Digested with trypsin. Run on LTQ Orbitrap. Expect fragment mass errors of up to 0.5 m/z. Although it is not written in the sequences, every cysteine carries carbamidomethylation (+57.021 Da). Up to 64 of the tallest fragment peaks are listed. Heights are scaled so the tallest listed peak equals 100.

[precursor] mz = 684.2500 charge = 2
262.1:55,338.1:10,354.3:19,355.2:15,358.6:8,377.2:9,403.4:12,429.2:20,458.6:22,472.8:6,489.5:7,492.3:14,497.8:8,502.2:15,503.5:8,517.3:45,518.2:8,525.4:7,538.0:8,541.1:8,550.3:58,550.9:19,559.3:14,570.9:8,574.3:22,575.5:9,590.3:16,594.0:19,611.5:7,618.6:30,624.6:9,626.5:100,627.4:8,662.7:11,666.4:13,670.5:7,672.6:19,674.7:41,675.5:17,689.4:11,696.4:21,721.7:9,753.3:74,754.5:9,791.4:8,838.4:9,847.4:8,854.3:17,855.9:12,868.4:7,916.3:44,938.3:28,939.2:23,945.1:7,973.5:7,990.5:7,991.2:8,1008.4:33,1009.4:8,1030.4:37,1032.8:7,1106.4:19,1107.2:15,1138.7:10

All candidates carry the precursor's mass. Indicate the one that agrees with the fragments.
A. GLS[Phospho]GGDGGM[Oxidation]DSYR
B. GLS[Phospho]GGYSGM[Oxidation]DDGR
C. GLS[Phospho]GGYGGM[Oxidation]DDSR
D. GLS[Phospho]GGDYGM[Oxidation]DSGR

The peptide is GLS[Phospho]GGYGGM[Oxidation]DDSR (C). Count the b and y ions that match: 6 for A, 8 for B, 13 for C and 5 for D.

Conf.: firm
Ions assigned: y2 262.1; y4 492.3; y6 696.4; y7 753.3; y8 916.3; y10 1030.4; b3 338.1; b11 1106.4; y11-H3PO4(2+) 550.3; b5-H3PO4 354.3; b6-H3PO4 517.3; b7-H3PO4 574.3; b11-H3PO4 1008.4; y3 or b4-H2O 377.2; b6-H3PO4 13C 518.2; b7-H3PO4 13C 575.5; b11-H3PO4 13C 1009.4; b11 13C 1107.2